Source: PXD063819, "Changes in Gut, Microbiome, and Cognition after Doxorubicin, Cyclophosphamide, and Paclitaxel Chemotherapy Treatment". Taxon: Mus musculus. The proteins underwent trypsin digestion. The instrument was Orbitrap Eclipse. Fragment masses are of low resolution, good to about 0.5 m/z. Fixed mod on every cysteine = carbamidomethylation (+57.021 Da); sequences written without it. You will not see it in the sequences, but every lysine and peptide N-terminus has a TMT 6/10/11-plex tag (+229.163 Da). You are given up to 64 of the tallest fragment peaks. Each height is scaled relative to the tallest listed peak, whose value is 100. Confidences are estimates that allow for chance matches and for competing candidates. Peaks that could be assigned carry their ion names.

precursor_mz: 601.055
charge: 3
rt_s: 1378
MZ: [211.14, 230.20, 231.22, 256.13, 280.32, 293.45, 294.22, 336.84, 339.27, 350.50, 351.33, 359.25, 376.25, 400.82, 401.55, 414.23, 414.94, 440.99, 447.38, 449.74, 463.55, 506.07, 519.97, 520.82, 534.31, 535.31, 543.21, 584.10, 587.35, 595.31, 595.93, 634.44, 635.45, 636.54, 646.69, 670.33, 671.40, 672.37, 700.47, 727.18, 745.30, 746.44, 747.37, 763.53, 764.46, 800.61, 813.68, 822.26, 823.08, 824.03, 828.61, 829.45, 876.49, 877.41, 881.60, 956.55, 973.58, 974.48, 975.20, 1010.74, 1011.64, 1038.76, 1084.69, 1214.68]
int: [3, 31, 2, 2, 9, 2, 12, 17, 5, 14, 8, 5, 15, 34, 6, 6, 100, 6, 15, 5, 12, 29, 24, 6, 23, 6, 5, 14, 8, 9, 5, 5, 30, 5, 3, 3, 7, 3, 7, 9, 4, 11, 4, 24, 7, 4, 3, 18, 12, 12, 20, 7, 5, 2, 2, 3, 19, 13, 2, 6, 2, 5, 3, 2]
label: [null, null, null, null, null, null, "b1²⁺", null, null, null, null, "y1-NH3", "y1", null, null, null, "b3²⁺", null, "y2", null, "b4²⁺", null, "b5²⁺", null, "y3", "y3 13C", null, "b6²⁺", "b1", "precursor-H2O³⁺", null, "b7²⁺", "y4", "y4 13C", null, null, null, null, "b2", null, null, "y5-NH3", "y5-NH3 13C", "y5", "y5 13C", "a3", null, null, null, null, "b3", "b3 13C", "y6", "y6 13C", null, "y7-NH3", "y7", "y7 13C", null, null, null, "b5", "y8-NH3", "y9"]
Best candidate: KLQPIQTSAK
Conf.: 99%
Elemental formula: C73[13C]12H148N17[15N]3O21
Intensity explained: 60%
Backbone bonds with an ion: 9 of 9
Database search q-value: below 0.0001
Observed mass: 1800.143 Da
Residues the ladder does not order: none